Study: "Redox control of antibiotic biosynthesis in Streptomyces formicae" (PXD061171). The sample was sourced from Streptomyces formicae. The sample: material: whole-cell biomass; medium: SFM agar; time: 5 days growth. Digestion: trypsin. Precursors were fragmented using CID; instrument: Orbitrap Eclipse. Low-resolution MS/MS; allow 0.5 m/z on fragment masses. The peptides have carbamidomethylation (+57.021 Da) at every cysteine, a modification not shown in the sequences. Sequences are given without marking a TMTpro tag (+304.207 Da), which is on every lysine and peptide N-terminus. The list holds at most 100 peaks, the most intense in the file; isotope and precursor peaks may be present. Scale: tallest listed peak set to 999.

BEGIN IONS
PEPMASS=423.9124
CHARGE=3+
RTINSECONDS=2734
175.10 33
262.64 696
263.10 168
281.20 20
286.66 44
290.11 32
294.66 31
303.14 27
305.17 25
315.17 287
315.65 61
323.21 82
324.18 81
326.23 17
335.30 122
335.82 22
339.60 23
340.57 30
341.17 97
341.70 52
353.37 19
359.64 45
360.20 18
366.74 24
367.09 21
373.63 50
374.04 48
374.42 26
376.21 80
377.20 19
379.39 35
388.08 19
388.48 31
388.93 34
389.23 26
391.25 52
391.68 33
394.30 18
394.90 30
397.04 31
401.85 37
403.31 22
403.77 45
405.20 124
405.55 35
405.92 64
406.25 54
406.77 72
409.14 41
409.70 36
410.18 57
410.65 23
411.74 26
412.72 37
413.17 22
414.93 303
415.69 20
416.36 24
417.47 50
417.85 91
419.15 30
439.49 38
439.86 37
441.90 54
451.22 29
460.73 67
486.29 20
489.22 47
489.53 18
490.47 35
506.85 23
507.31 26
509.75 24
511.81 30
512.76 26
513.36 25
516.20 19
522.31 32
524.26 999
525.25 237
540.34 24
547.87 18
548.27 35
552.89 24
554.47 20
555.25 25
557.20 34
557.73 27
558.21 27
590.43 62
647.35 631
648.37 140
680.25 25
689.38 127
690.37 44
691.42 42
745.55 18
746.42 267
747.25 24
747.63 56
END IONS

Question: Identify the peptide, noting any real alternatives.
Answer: ALTGVPHDR
Posterior probability: 99%
Alternatives: none

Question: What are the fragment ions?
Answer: y(1) = 175.10; y(4)^2+ = 262.64; y(2) = 290.11; b(4)-H2O^2+ = 315.17; y(6)^2+ = 341.17; b(1) = 376.21; b(1) isotope = 377.20; parent-H2O^3+ = 417.85; b(2) = 489.22; y(4) = 524.26; y(4) isotope = 525.25; b(3) = 590.43; b(4) = 647.35; b(4) isotope = 648.37; b(5) = 746.42; b(5) isotope = 747.25